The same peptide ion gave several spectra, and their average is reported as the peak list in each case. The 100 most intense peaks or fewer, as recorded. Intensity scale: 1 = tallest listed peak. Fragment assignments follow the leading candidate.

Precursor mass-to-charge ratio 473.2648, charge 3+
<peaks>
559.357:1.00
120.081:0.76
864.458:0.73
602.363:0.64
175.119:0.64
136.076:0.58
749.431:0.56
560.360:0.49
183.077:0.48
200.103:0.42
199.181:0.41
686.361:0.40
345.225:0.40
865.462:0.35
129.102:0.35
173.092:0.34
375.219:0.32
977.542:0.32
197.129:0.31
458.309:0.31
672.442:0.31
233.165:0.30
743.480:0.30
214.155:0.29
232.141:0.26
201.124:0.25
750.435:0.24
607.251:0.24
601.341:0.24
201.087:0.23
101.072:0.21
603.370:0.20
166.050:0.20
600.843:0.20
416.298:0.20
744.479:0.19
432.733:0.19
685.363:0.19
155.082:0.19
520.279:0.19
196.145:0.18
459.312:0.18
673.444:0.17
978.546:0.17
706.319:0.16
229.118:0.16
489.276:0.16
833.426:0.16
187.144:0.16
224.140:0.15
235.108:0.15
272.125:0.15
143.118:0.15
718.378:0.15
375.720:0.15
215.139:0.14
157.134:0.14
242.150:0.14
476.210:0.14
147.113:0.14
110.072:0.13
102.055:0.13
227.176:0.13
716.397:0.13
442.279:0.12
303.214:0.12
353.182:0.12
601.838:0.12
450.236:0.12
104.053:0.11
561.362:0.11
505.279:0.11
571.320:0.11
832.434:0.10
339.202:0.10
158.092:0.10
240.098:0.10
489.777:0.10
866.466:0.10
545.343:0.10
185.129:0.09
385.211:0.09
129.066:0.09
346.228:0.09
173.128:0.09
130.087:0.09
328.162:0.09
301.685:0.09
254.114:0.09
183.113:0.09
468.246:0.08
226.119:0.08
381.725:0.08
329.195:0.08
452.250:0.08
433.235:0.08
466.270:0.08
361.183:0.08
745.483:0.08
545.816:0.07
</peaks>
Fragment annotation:
175.119 → y1
303.214 → y2
416.298 → y3
545.343 → y4
602.363 → y5
301.685 → y5 2+
749.431 → y6
375.219 → y6 2+
864.458 → y7
432.733 → y7 2+
977.542 → y8
489.276 → y8 2+
545.816 → y9 2+
200.103 → b2
328.162 → b3
158.092 → y1-NH3
600.843 → y10-H2O 2+
183.077 → b2-NH3
101.072 → Imm-Q
102.055 → Imm-E
120.081 → Imm-F
375.720 → y6 2+ isotope
433.235 → y7 2+ isotope
489.777 → y8 2+ isotope
601.341 → y10-H2O 2+ isotope
601.838 → y10-H2O 2+ 2nd isotope
603.370 → y5 isotope
750.435 → y6 isotope
865.462 → y7 isotope
866.466 → y7 2nd isotope
978.546 → y8 isotope
Best match: AQQLIDFGEIKR
Reliability: firm, 99%
Competing matches: n/a
Mods: none | Molecular formula: C63H104N18O19 | Theoretical neutral mass: 1416.7725 Da | Backbone bonds with an ion: 10 of 11 | From protein: Periplasmic pH-dependent serine endoprotease DegQ (degQ, P39099) | Taxon: Escherichia coli

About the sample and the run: Source species: Escherichia coli. Fragmentation type: HCD.